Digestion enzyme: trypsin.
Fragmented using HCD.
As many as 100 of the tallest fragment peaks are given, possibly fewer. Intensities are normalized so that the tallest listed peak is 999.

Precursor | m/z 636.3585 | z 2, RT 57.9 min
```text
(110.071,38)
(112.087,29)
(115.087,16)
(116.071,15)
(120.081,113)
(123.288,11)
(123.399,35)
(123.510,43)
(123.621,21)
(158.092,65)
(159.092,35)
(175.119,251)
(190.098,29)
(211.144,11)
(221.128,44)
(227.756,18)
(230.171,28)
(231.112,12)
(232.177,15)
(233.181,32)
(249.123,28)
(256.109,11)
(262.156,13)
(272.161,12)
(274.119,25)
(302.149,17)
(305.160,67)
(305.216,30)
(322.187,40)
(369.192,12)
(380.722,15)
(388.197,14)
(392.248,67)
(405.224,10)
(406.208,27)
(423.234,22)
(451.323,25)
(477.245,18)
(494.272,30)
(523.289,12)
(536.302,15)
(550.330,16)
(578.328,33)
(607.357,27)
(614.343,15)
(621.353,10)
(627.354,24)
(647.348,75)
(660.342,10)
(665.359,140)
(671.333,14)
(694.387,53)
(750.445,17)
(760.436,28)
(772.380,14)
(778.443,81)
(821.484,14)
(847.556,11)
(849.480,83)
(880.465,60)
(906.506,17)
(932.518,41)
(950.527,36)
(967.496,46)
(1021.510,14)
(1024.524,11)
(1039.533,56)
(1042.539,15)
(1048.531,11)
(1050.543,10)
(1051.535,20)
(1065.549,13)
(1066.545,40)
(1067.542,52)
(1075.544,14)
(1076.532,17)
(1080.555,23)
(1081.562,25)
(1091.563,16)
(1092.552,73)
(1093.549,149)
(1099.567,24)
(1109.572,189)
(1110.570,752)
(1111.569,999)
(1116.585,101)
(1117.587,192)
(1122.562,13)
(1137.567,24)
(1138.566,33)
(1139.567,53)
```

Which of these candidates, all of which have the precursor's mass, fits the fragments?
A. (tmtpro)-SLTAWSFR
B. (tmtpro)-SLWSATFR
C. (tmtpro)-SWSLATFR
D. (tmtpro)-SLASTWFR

Option C. A count of matched b and y ions gives 5 for A, 9 for B, 13 for C and 6 for D.

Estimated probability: 99%
Annotation:
- 175.12: y1
- 322.19: y2
- 423.23: y3
- 494.27: y4
- 607.36: y5
- 694.39: y6
- 880.47: y7
- 392.25: b1
- 578.33: b2
- 665.36: b3
- 778.44: b4
- 849.48: b5
- 950.53: b6
- 158.09: y1-NH3
- 305.16: y2-NH3
- 405.22: y3-H2O
- 406.21: y3-NH3
- 477.25: y4-NH3
- 647.35: b3-H2O
- 760.44: b4-H2O
- 932.52: b6-H2O
- 550.33: a2
- 750.45: a4
- 821.48: a5
- 627.35: prec-H2O 2+
- 272.16: internal-SLA
- 112.09: Imm-R-NH3
- 120.08: Imm-F
- 159.09: Imm-W
- 305.22: tag ion